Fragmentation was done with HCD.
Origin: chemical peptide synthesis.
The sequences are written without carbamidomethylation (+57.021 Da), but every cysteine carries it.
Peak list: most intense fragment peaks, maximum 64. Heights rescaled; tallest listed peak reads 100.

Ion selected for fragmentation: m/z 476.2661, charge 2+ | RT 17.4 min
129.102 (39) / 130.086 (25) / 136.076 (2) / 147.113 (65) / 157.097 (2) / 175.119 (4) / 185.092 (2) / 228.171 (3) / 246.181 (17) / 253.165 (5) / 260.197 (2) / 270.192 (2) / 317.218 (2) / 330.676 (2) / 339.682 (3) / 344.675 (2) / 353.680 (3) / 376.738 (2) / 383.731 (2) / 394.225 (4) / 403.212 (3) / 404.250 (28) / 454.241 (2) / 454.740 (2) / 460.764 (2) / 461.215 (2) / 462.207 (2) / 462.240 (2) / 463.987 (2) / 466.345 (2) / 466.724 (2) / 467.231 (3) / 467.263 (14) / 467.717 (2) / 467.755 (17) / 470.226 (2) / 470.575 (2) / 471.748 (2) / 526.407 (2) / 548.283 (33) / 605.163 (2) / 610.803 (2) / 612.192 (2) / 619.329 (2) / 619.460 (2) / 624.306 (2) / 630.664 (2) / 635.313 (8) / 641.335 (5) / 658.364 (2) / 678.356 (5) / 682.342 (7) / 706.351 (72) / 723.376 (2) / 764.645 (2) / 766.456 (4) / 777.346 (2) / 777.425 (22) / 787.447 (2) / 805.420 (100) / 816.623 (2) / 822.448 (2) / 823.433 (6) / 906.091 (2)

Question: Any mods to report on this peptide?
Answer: Modifications to report: none.

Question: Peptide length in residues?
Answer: It contains 8 residues.

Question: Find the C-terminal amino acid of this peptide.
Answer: Lysine, symbol K.

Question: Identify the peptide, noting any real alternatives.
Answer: LRYDSAVK (firm)

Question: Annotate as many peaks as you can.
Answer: 129.102 [y1-H2O], 130.086 [y1-NH3], 136.076 [imm(Y)], 147.113 [y1], 228.171 [y2-H2O], 246.181 [y2], 253.165 [b2-NH3], 270.192 [b2], 317.218 [y3], 344.675 [b6-H2O 2+], 353.680 [b6 2+], 403.212 [b7 2+], 404.250 [y4], 467.263 [p-H2O 2+], 467.755 [p-NH3 2+], 548.283 [b4], 635.313 [b5], 678.356 [a6], 682.342 [y6], 706.351 [b6], 777.425 [a7], 805.420 [b7]

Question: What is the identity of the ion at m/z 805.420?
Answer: m/z 805.420 corresponds to b7, i.e. the first 7 residues (LRYDSAV), charge 1+.

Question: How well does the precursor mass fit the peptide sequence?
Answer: The mass error is -0.9 ppm, as the calculated m/z is 476.2665.

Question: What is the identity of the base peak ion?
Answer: At m/z 805.420 the ion is b7, which denotes the first 7 residues (LRYDSAV), charge 1+.